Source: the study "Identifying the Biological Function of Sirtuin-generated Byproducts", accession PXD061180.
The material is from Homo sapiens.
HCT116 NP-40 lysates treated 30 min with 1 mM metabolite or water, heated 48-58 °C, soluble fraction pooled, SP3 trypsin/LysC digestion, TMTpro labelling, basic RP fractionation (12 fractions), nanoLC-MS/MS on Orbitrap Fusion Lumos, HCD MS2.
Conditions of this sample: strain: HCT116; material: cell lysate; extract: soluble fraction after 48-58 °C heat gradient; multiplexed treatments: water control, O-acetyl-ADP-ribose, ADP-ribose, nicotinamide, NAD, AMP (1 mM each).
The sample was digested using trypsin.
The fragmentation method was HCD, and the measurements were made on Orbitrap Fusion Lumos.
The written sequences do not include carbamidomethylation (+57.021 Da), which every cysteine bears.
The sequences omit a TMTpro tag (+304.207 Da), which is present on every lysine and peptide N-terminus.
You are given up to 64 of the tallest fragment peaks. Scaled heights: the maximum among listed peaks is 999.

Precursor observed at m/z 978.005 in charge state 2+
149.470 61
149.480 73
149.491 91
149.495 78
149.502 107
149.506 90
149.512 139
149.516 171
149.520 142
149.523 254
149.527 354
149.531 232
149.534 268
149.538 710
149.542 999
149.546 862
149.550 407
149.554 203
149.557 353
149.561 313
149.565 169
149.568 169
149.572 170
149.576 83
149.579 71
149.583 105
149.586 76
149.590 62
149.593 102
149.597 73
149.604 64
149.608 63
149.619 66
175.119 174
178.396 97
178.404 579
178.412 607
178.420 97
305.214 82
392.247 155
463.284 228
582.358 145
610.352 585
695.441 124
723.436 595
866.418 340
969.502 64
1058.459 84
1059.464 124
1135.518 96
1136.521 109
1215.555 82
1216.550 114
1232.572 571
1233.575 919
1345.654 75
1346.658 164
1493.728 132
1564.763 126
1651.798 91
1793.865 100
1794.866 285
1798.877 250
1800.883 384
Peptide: SAFLPPGDFLVCGDR
Reliability: confident, 99%
Modifications: only the fixed ones
Theoretical neutral mass: 1953.9943 Da
Matched intensity: 24%
Bond coverage: 7 of 14
Protein match: tRNA (34-2'-O)-methyltransferase regulator WDR6 (WDR6, Q9NNW5)
Measured neutral mass: 1953.995 Da
Cleavage: one end was not made by the enzyme
Fragment ions: 723.436 is b4, 610.352 is b3, 1232.572 is y11, 866.418 is y7, 463.284 is b2, 175.119 is y1, 392.247 is b1, 582.358 is a3, 695.441 is a4, 1216.550 is y11-NH3 13C, 1136.521 is y10 13C, 1135.518 is y10, 305.214 is tag ion, 1215.555 is y11-NH3, 1345.654 is y12